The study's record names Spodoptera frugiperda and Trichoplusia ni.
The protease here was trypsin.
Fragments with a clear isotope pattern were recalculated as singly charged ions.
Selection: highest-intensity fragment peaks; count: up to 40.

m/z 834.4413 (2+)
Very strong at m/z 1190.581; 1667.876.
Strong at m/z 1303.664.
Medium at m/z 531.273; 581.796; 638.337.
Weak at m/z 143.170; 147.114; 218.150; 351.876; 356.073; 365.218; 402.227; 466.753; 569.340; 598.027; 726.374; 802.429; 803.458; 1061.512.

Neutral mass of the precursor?
It comes to 1666.868 Da, via (m/z − 1.00728) × 2.

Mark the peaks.
147.114 → y1 +K
218.150 → y2 +A
365.218 → y3 +F
569.340 → b5
803.458 → b7 +PH
402.227 → b7^2+
466.753 → b8^2+ +E
531.273 → b9^2+ +E
1190.581 → b10 +E
1303.664 → b11 +L
1667.876 → precursor

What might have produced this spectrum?
LRDIAPHEEELFAK, very high, 99%